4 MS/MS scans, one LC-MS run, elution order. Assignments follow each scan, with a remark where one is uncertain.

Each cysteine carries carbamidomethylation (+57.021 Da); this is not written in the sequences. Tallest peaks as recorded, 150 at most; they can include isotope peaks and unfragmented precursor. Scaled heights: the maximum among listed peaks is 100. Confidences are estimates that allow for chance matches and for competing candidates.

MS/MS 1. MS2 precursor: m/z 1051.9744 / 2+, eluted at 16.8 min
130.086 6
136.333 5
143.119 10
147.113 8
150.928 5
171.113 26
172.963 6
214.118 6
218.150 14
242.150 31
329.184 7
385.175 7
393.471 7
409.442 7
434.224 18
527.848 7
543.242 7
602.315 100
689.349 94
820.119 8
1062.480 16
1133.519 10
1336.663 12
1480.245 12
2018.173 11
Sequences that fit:
1. AVAAGNEDQNACNVSPASEAK: fairly confident, 90%
Formula: C83H135N27O35S; Backbone bonds with an ion: 9 of 20; Cleavage: one end was not made by the enzyme
Ion assignments: 602.32 [y6], 689.35 [y7], 242.15 [b3], 171.11 [b2], 434.22 [y4], 1062.48 [y10], 218.15 [y2], 143.12 [a2], 1133.52 [y11], 147.11 [y1], 329.18 [y3-H2O], 130.09 [y1-NH3], 214.12 [NV internal]

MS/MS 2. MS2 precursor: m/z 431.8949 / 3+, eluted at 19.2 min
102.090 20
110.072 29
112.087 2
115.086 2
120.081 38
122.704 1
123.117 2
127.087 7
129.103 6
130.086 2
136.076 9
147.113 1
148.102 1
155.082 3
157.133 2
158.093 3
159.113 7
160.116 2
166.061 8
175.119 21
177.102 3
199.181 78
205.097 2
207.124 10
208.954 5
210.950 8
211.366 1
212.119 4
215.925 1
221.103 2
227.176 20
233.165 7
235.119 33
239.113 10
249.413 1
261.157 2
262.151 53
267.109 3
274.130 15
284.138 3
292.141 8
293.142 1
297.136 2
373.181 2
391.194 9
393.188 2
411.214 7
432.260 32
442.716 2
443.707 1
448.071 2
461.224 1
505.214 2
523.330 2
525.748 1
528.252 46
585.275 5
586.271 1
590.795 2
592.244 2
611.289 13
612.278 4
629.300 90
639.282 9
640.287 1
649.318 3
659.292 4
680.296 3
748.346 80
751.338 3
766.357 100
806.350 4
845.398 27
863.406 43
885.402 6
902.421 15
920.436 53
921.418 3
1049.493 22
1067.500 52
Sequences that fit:
1. LLFGPHTHESR: confident, 99%
Formula: C58H88N18O16; Backbone bonds with an ion: 10 of 10; Cleavage: one end was not made by the enzyme
Ion assignments: 766.36 [y6], 629.30 [y5], 748.35 [y6-H2O], 199.18 [a2], 262.15 [y2], 920.44 [y8], 1067.50 [y9], 528.25 [y4], 863.41 [y7], 120.08 [imm. F], 235.12 [PH internal], 110.07 [imm. H], 845.40 [y7-H2O], 1049.49 [y9-H2O], 175.12 [y1], 227.18 [b2], 902.42 [y8-H2O], 611.29 [y5-H2O], 239.11 [HT internal], 207.12 [PH-CO internal], 391.19 [y3], 292.14 [GPH internal], 233.17 [LF-CO internal], 127.09 [GP-CO internal], 612.28 [y5-NH3], 155.08 [GP internal], 267.11 [HE internal], 158.09 [y1-NH3], 177.10 [FG-CO internal], 590.80 [y10 2+], 112.09 [imm. R-NH3], 261.16 [LF internal], 221.10 [HT-H2O internal], 505.21 [HTHE internal], 373.18 [y3-H2O], 205.10 [FG internal], 393.19 [GPHT internal], 293.14 [GPH internal isotope]

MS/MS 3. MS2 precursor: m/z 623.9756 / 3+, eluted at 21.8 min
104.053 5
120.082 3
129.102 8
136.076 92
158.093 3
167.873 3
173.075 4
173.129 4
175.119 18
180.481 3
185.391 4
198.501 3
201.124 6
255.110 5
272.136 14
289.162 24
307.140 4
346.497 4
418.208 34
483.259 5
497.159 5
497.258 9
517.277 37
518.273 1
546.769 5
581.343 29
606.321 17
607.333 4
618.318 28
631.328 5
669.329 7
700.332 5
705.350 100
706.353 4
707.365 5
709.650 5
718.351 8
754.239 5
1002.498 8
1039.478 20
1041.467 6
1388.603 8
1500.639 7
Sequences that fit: unassigned

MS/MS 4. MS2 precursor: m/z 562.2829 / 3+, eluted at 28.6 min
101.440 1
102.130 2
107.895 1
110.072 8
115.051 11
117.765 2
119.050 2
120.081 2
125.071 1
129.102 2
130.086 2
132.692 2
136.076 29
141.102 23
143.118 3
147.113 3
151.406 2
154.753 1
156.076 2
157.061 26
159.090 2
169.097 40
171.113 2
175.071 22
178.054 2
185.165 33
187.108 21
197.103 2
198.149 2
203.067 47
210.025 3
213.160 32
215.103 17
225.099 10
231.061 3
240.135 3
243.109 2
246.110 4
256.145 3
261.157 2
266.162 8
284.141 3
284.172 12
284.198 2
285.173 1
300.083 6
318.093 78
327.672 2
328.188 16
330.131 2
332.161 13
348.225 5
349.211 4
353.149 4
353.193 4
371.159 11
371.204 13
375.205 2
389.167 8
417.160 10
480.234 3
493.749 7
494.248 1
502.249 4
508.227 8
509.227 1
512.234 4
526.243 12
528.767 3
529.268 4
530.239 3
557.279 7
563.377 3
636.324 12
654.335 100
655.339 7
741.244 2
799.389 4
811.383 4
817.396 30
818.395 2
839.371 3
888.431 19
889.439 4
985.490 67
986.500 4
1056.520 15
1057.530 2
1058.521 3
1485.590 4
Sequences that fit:
1. SDDVLVAPAYPWSHK: confident, 99%
Formula: C78H113N19O23; Backbone bonds with an ion: 13 of 14; Cleavage: one end was not made by the enzyme
Ion assignments: 654.34 [y5], 318.09 [b3], 985.49 [y8], 203.07 [b2], 169.10 [AP internal], 185.17 [VL-CO internal], 213.16 [VL internal], 817.40 [y6], 136.08 [imm. Y], 141.10 [AP-CO internal], 175.07 [a2], 187.11 [DV-CO internal], 888.43 [y7], 215.10 [DV internal], 328.19 [DVL internal], 1056.52 [y9], 332.16 [PAY internal], 371.20 [y3], 636.32 [y5-H2O], 284.17 [y2], 225.10 [SH internal], 417.16 [b4], 266.16 [y2-H2O], 508.23 [PWSH internal], 110.07 [imm. H], 389.17 [a4], 557.28 [y4], 655.34 [y5 isotope], 300.08 [b3-H2O], 512.23 [b5-H2O], 986.50 [y8 isotope], 353.19 [y3-H2O], 502.25 [a5], 889.44 [y7 isotope], 240.14 [APA internal], 530.24 [b5], 143.12 [VA-CO internal], 231.06 [DD internal], 256.15 [PW-CO internal], 284.14 [PW internal], 528.77 [y9 2+], 147.11 [y1], 171.11 [VA internal], 330.13 [DDV internal], 197.10 [SH-CO internal], 284.20 [LVA internal], 818.40 [y6 isotope], 327.67 [y5 2+], 129.10 [y1-H2O], 130.09 [y1-NH3], 1057.53 [y9 isotope], 159.09 [imm. W], 509.23 [PWSH internal isotope], 285.17 [y2 isotope]

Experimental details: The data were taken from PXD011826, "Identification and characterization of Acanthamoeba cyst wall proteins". The sample comes from Acanthamoeba castellanii str. Neff. Proteomic identification of cyst wall proteins of Acanthamoeba castellanii from purified mature cyst walls. Biological replicates were digested in solution or in gel with trypsin or chymotrypsin and analysed by LC-MS/MS to identify lectin families. Protease for the digest: trypsin.